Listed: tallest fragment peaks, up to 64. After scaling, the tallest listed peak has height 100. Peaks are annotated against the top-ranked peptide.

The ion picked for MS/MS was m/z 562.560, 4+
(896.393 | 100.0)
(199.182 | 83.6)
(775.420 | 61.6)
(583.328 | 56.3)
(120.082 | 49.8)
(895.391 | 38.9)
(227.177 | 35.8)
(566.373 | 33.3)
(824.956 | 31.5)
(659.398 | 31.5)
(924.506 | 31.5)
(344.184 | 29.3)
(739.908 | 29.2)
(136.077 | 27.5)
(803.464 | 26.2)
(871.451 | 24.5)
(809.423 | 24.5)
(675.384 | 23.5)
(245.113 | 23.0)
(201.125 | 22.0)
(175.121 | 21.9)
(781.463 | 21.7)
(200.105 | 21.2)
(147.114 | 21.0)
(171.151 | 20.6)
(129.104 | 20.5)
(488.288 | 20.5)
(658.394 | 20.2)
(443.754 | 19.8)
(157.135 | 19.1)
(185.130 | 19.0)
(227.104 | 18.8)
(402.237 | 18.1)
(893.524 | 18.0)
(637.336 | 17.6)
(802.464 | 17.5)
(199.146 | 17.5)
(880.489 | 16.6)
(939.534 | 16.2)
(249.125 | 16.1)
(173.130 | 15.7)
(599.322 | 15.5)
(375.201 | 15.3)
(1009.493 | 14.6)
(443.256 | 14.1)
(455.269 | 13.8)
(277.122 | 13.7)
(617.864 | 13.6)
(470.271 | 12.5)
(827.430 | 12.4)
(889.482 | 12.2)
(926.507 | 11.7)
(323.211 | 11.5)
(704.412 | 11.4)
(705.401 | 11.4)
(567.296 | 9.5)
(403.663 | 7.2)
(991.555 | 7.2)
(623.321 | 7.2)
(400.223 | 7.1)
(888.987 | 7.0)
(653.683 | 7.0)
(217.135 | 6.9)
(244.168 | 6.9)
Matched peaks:
129.104  y1-H2O
136.077  imm. Y
147.114  y1
173.130  a2
201.125  b2
244.168  a3
400.223  b4
599.322  b6
617.864  y10++
675.384  y11++
739.908  y12++
775.420  y13++
824.956  y14++
888.987  y15++
889.482  y15++ iso1
893.524  y7
924.506  y16++
Best candidate: LSAQAQVAEDILDKYRN[Deamidated]AIK
Match probability: 0.99
Modifications: deamidation on N17
Monoisotopic mass: 2246.1907 Da
Matched intensity: 25%
Backbone bonds with an ion: 10 of 19
Order not fixed by the main ion series: L1-S2, A3-Q4, I11-D13, K14-I19

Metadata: Species: Homo sapiens. The digesting enzyme was trypsin. Fragmentation by HCD.